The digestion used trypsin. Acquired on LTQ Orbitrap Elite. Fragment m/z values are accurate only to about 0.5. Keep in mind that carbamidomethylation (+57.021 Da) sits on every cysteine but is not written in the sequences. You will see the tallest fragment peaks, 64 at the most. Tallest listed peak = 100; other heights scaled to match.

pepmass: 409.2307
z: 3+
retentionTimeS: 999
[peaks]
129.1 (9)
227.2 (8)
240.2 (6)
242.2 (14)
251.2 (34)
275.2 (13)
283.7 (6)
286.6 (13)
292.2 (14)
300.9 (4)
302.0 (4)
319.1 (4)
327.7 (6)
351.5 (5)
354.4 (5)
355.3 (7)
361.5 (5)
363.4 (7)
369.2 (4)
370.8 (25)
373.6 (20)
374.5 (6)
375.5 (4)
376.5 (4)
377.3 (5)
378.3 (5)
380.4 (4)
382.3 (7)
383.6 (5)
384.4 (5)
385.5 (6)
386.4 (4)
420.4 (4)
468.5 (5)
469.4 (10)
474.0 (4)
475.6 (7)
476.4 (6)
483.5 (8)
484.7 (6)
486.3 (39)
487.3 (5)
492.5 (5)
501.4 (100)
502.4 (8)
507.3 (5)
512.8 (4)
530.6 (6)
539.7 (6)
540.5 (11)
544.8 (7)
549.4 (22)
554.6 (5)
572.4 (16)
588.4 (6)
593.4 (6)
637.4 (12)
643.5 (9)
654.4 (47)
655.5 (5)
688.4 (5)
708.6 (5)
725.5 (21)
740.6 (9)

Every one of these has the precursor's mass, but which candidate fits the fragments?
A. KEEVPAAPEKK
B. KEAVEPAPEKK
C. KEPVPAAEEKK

A: KEEVPAAPEKK.

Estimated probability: 0.99
Labelled peaks:
y2	275.2
y4	501.4
y4^2+	251.2
y5	572.4
y5^2+	286.6
y6	643.5
y7	740.6
y7^2+	370.8
y8^2+	420.4
y10^2+	549.4
b4	486.3
b5^2+	292.2
b6	654.4
b6^2+	327.7
b7	725.5
y1-H2O	129.1
b2-H2O	240.2
b3-H2O	369.2
b4-NH3	469.4
b10^2+ or y10-H2O^2+	540.5
b4 isotope	487.3
y4 isotope	502.4
b6 isotope	655.5